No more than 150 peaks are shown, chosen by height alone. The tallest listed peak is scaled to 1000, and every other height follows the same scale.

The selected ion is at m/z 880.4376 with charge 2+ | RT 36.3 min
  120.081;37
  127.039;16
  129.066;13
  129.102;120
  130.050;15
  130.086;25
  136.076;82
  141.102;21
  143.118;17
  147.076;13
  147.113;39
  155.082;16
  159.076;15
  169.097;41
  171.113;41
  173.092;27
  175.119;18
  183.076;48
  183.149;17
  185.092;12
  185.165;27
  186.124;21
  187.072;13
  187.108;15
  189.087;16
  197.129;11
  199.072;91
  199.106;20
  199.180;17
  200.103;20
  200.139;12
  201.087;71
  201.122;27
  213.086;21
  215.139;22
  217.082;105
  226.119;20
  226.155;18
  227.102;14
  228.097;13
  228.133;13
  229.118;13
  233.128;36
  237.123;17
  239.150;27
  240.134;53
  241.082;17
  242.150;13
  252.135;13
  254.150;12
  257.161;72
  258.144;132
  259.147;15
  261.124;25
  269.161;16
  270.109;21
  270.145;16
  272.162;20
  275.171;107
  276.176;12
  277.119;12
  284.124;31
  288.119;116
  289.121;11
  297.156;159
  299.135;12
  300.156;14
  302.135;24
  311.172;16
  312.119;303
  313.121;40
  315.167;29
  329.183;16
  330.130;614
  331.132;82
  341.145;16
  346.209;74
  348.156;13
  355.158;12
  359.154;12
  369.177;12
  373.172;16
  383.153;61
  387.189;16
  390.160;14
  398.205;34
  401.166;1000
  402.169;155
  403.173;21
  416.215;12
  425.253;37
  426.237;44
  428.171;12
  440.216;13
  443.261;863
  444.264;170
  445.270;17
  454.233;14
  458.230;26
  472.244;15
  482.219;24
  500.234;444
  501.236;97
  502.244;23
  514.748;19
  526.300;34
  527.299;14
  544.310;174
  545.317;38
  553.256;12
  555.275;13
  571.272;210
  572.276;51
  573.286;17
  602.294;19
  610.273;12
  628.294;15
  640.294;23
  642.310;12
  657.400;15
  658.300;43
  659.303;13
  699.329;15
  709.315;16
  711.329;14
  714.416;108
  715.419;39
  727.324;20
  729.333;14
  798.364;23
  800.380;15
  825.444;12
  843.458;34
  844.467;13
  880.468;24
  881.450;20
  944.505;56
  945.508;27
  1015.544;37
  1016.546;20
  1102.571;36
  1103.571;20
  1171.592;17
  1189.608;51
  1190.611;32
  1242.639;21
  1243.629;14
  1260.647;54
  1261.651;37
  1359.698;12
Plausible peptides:
  (ac)-ASEAVASSATEGLTPAQK (confident)
Mods: acetylation on the N-terminus; Chemical formula: C73H122N20O30; Monoisotopic mass: 1758.8636 Da; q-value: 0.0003
Labelled peaks:
  129.10 y1-H2O
  130.09 y1-NH3
  141.10 PA-CO internal
  143.12 AV-CO internal
  147.11 y1
  159.08 AS internal
  169.10 PA internal
  171.11 AV internal
  173.09 a2
  183.08 b2-H2O
  187.07 EG internal
  189.09 SE-CO internal
  197.13 LT-H2O internal
  199.07 SE-H2O internal
  200.10 AQ internal
  201.09 b2
  215.14 LT internal
  217.08 SE internal
  242.15 AVA internal
  252.14 TPA-H2O internal
  254.15 GLT-H2O internal
  257.16 y2-H2O
  258.14 y2-NH3
  259.15 y2-NH3+i
  270.11 SEA-H2O internal
  270.15 TPA internal
  272.16 GLT internal
  275.17 y2
  276.18 y2+i
  288.12 SEA internal
  289.12 SEA internal+i
  297.16 PAQ internal
  300.16 EAV internal
  302.14 a3
  312.12 b3-H2O
  313.12 b3-H2O+i
  329.18 y3-NH3
  330.13 b3
  331.13 b3+i
  346.21 y3
  359.15 ATEG internal
  373.17 a4
  383.15 b4-H2O
  387.19 SEAV internal
  398.21 TPAQ internal
  401.17 b4
  402.17 b4+i
  403.17 b4+2i
  425.25 y4-H2O
  426.24 y4-NH3
  443.26 y4
  444.26 y4+i
  445.27 y4+2i
  472.24 a5
  482.22 b5-H2O
  500.23 b5
  501.24 b5+i
  502.24 b5+2i
  526.30 y5-H2O
  527.30 y5-H2O+i
  544.31 y5
  545.32 y5+i
  553.26 b6-H2O
  571.27 b6
  572.28 b6+i
  640.29 b7-H2O
  658.30 b7
  659.30 b7+i
  714.42 y7
  715.42 y7+i
  727.32 b8-H2O
  798.36 b9-H2O
  825.44 y8-H2O
  843.46 y8
  844.47 y8+i
  944.51 y9
  945.51 y9+i
  1015.54 y10
  1016.55 y10+i
  1102.57 y11
  1103.57 y11+i
  1171.59 y12-H2O
  1189.61 y12
  1190.61 y12+i
  1242.64 y13-H2O
  1260.65 y13
  1261.65 y13+i

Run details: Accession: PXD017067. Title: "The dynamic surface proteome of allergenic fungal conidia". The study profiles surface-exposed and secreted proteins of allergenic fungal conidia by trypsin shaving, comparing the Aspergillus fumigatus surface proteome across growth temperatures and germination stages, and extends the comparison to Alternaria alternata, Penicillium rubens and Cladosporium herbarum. Live conidia washed in ammonium bicarbonate, shaved with trypsin for 5 min, filtered and dried; secreted proteins purified by C4 SPE and digested. Nano-RSLC C18 reversed-phase, Q Exactive Plus/HF, positive mode, Top10 DDA with HCD. The sample: organism: Alternaria alternata; material: resting conidia. Enzyme: trypsin.